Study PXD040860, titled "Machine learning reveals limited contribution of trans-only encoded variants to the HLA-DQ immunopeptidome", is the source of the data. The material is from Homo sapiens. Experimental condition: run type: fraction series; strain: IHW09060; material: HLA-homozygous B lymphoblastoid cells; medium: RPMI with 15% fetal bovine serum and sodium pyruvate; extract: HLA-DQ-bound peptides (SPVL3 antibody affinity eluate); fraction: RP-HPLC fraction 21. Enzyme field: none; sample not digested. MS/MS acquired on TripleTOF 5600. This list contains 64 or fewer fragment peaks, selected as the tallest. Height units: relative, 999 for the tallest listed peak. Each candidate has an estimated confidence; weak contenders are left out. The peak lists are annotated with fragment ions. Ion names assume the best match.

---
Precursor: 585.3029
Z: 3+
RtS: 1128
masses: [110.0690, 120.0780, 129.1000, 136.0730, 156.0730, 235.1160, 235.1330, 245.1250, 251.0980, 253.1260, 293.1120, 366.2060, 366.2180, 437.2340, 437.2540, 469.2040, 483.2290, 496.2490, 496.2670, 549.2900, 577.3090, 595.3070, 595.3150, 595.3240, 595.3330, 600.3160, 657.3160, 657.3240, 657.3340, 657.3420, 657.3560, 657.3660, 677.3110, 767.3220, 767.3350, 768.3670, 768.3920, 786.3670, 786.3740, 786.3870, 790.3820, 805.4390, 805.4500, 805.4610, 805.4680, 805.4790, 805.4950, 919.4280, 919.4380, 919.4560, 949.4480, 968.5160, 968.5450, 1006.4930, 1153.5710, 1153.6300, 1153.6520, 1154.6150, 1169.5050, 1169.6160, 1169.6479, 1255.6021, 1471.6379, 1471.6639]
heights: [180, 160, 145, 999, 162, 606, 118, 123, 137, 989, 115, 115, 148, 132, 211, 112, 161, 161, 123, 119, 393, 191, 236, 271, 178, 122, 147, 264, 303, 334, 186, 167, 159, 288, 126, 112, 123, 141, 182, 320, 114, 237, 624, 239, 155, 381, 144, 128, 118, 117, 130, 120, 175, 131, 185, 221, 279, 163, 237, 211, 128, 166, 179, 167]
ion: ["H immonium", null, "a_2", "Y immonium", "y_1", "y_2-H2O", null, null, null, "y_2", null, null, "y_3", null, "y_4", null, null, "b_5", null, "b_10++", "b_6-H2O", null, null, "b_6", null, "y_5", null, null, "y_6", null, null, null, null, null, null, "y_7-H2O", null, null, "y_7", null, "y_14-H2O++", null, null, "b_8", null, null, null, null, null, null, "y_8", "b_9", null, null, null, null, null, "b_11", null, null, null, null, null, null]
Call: GVTHTVPIYEGYALPH
Posterior probability: 99%
Competing matches: none
Chemical formula: C82H120N20O23
Matched intensity: 42%
Cleavages seen: 10 of 15
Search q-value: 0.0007